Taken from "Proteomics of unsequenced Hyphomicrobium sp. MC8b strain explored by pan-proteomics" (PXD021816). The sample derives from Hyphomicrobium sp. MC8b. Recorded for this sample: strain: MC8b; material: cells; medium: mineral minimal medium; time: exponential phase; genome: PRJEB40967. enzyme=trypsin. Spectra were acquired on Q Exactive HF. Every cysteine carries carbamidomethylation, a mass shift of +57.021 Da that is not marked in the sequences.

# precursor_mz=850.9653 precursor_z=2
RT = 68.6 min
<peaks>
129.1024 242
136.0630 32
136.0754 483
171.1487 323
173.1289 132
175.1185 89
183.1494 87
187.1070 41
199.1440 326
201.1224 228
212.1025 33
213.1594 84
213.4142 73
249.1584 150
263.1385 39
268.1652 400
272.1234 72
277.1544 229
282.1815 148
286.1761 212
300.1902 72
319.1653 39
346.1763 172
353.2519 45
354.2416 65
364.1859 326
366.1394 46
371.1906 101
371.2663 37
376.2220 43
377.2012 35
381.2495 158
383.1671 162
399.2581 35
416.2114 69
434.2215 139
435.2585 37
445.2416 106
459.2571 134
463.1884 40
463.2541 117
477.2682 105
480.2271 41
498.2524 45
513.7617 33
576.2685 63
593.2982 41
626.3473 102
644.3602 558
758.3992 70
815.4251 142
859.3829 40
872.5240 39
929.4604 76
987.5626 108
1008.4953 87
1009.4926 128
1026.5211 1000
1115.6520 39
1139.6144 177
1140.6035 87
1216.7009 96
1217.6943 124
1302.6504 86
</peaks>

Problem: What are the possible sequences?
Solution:
#1 VVSLYLPNGNPIGTEK (confidence 0.99)

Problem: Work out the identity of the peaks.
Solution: 129.1024 y1-H2O, 136.0754 imm. Y, 171.1487 a2, 173.1289 int. SL-CO, 187.1070 int. VS, 199.1440 b2, 201.1224 int. SL, 212.1025 int. PN, 249.1584 int. LY-CO, 268.1652 b3-H2O, 277.1544 int. LY, 282.1815 int. VSL-H2O, 286.1761 b3, 300.1902 int. VSL, 346.1763 int. SLY-H2O, 364.1859 int. SLY, 371.2663 a4, 377.2012 y3, 381.2495 b4-H2O, 383.1671 int. PNGN, 399.2581 b4, 416.2114 y4-H2O, 434.2215 y4, 463.2541 int. VSLY, 477.2682 int. SLYL, 498.2524 int. PIGTE, 513.7617 y10^2, 593.2982 int. PNGNPI, 626.3473 y6-H2O, 644.3602 y6, 758.3992 y7, 815.4251 y8, 929.4604 y9, 1008.4953 y10-H2O, 1009.4926 y10-NH3, 1026.5211 y10, 1139.6144 y11, 1302.6504 y12